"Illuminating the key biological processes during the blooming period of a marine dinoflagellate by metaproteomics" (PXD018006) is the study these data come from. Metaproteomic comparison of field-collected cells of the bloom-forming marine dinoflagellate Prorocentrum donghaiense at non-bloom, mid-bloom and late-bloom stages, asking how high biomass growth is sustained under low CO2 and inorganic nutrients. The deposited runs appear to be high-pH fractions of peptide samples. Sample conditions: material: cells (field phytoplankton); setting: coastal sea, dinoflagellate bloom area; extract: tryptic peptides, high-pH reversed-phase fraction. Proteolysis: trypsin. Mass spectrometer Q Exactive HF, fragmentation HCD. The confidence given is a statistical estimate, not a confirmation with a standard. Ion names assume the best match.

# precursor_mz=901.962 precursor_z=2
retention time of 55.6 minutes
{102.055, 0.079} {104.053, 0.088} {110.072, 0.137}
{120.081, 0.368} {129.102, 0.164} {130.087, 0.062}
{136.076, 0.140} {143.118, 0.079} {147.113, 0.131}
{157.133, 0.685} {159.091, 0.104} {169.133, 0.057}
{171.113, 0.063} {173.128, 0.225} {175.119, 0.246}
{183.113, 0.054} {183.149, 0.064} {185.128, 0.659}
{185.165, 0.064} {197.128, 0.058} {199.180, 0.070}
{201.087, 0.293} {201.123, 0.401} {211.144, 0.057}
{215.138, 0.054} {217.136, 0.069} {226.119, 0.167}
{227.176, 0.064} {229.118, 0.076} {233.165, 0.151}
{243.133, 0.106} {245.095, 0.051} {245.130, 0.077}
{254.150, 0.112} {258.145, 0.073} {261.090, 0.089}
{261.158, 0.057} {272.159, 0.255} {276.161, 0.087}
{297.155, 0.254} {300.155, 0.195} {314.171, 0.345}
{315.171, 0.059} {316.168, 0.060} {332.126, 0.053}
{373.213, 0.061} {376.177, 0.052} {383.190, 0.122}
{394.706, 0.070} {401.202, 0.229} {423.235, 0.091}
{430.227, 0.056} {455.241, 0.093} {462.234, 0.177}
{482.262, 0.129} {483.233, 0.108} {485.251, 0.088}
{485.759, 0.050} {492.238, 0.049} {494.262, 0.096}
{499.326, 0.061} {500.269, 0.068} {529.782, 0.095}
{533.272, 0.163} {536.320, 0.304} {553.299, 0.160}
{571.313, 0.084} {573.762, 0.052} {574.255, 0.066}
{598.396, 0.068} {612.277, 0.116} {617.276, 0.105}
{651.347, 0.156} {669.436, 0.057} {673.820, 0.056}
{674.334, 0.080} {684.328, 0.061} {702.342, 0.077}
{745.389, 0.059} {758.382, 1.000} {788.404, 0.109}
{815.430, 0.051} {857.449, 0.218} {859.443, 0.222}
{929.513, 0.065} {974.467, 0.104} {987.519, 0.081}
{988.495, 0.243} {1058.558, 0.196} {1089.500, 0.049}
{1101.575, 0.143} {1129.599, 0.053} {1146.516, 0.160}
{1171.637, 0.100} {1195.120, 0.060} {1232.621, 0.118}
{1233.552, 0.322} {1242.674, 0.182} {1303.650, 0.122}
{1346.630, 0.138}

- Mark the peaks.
  147.113 [y1]; 462.234 [y3]; 533.272 [y4]; 758.382 [y6]; 857.449 [y7]; 988.495 [y8]; 1101.575 [y9]; 1232.621 [y10]; 1303.650 [y11]; 201.123 [b2]; 272.159 [b3]; 401.202 [b4]; 500.269 [b5]; 571.313 [b6]; 702.342 [b7]; 815.430 [b8]; 129.102 [y1-H2O]; 130.087 [y1-NH3]; 258.145 [y2-H2O]; 183.113 [b2-H2O]; 254.150 [b3-H2O]; 383.190 [b4-H2O]; 482.262 [b5-H2O]; 553.299 [b6-H2O]; 684.328 [b7-H2O]; 173.128 [a2]; 297.155 [internal PQA]; 300.155 [internal AEV]; 314.171 [internal LAE]; 316.168 [internal AML]; 483.233 [internal PQAW]; 612.277 [internal PQAWE]; 102.055 [immonium E]; 104.053 [immonium M]; 159.091 [immonium W]

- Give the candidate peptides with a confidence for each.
  SLAEVAMLMVPQAWEK
Match probability: 99%
Could also be: none

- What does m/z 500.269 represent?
  The peak at m/z 500.269 is the ion b5, which here means the first 5 residues (SLAEV), charge 1+.

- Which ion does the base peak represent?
  Peak at m/z 758.382, assigned y6: the last 6 residues (PQAWEK), charge 1+.

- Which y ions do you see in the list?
  y1, y3, y4, y6, y7, y8, y9, y10 and y11.

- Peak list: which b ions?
  b2, b3, b4, b5, b6, b7 and b8.